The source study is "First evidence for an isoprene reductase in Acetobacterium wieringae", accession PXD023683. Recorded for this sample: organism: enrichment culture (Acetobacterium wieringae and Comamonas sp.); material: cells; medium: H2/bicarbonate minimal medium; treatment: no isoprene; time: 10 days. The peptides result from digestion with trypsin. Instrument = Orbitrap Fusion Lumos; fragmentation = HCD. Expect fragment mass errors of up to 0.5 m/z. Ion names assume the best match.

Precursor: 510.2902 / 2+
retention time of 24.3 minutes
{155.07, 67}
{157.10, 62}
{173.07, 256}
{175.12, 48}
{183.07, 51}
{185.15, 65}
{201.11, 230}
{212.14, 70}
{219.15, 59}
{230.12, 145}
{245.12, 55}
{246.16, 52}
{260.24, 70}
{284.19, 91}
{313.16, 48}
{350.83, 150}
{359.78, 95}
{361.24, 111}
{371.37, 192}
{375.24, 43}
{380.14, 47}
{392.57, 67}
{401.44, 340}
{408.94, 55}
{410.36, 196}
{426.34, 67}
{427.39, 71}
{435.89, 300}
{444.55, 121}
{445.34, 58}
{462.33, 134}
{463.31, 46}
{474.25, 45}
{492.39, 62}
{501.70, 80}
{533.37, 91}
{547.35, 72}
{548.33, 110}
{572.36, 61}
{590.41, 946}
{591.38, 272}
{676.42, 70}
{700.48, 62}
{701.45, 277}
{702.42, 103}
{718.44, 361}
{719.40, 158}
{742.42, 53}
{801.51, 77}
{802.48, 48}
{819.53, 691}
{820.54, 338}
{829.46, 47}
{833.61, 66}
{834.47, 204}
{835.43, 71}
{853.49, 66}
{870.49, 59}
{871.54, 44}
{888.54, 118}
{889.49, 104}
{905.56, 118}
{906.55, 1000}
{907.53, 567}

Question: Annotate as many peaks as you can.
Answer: 260.24 -> y(2) +IK, 361.24 -> y(3) +T, 462.33 -> y(4) +T, 533.37 -> y(5) +A, 590.41 -> y(6) +G, 718.44 -> y(7) +Q, 359.78 -> y(7)++, 819.53 -> y(8) +T, 410.36 -> y(8)++, 906.55 -> y(9) +S, 201.11 -> b(2) +IS, 572.36 -> y(6)-H2O, 700.48 -> y(7)-H2O, 701.45 -> y(7)-NH3, 350.83 -> y(7)-H2O++, 801.51 -> y(8)-H2O, 401.44 -> y(8)-H2O++, 888.54 -> y(9)-H2O, 183.07 -> b(2)-H2O, 284.19 -> b(3)-H2O, 742.42 -> b(8)-H2O, 173.07 -> a(2), 463.31 -> y(4) isotope, 591.38 -> y(6) isotope, 702.42 -> y(7)-NH3 isotope, 719.40 -> y(7) isotope, 820.54 -> y(8) isotope, 907.53 -> y(9) isotope

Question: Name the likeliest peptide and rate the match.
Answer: ISTQGATTIK (confident, 99%)

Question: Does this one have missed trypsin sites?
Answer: No missed cleavages.

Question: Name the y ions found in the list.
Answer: y2, y3, y4, y5, y6, y7, y8 and y9.

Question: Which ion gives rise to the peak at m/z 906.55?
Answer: m/z 906.55 represents y(9), namely the last 9 residues (STQGATTIK), charge 1+.